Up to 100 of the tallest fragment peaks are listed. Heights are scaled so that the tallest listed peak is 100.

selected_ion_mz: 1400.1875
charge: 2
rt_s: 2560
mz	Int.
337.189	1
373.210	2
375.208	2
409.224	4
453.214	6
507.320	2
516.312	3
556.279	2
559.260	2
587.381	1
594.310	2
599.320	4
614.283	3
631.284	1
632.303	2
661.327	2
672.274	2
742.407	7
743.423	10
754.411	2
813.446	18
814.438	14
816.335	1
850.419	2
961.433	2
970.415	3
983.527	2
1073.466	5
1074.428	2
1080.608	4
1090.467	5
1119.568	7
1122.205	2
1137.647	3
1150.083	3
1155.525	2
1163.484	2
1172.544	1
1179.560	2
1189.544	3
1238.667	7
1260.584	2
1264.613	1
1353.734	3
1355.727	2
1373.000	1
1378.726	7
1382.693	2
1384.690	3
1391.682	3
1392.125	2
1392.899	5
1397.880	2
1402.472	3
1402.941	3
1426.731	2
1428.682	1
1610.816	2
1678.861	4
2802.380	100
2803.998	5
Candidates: {"TGLTEEGWSEVSVADTGPGIAPEVLER": "90%"}
Chemical formula: C121H191N31O45 | Error: -0.2 ppm | Explained intensity: 21% | Backbone bonds with an ion: 12 of 26 | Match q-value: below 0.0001 | Protein match: Sensor protein FixL (fixL, A0A0H3C7U2) | Location: 407-433 | Species: Caulobacter vibrioides
Annotation: 516.312 (y4+); 742.407 (y6+ +PE); 813.446 (y7+ +A); 1080.608 (y10+ +PGI); 1137.647 (y11+ +G); 1238.667 (y12+ +T); 1610.816 (y16+); 1264.613 (y24++); 373.210 (b4+); 631.284 (b6+ +EE); 961.433 (b9+ +GWS); 1090.467 (b10+ +E); 1189.544 (b11+ +V); 1428.682 (b14-H2O+); 1391.682 (precursor-NH3++)

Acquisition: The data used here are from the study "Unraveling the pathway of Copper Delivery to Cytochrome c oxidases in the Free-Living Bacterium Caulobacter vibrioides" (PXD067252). The origin of the sample is Caulobacter vibrioides NA1000. Conditions of this sample: strain: NA1000; material: whole cells. Cleavage enzyme: trypsin. MS/MS acquired on timsTOF Pro.